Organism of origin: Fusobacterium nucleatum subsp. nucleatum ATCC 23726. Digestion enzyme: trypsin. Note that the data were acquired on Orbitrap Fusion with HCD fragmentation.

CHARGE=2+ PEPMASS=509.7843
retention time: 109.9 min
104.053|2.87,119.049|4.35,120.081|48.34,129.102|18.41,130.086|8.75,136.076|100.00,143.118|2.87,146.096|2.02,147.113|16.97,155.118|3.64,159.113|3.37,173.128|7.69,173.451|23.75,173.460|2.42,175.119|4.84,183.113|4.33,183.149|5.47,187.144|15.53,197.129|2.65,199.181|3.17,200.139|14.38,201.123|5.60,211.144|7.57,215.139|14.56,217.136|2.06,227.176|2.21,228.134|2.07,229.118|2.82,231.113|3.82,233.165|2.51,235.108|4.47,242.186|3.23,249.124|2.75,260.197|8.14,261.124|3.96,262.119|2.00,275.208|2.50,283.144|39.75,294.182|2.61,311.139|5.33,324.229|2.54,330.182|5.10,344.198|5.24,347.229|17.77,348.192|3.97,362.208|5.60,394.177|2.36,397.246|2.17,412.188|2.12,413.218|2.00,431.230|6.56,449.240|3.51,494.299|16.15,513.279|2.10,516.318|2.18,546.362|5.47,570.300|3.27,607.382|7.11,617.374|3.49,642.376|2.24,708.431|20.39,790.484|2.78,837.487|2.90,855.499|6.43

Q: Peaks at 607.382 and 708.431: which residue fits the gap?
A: gap=101.049; residue=threonine (T); residue mass=101.048

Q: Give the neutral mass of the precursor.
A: The calculation (m/z − 1.00728) × 2 returns 1017.554 Da.

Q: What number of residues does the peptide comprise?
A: It has 8 residues.

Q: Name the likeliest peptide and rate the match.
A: YFTLFSLK (prob. 0.99)

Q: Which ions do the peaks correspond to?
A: 120.081 immonium F, 129.102 y1-H2O, 130.086 y1-NH3, 136.076 immonium Y, 147.113 y1, 173.128 internal SL-CO, 183.113 internal SL-H2O, 187.144 internal TL-CO, 197.129 internal TL-H2O, 201.123 internal SL, 215.139 internal TL, 231.113 internal FT-H2O, 235.108 internal FS, 242.186 y2-H2O, 249.124 internal FT, 260.197 y2, 283.144 a2, 311.139 b2, 330.182 internal LFS-H2O, 344.198 internal FTL-H2O, 347.229 y3, 348.192 internal LFS, 362.208 internal FTL, 394.177 b3-H2O, 412.188 b3, 449.240 internal TLFS, 494.299 y4, 607.382 y5, 708.431 y6, 837.487 y7-H2O, 855.499 y7

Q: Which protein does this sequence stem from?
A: Bacterial RNA polymerase, alpha chain domain protein (HMPREF0397_1792, D5RF07), residues 856 to 863.

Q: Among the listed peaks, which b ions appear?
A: b2 and b3.

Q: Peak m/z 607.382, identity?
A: m/z 607.382 represents y5, namely the last 5 residues (LFSLK), charge 1+.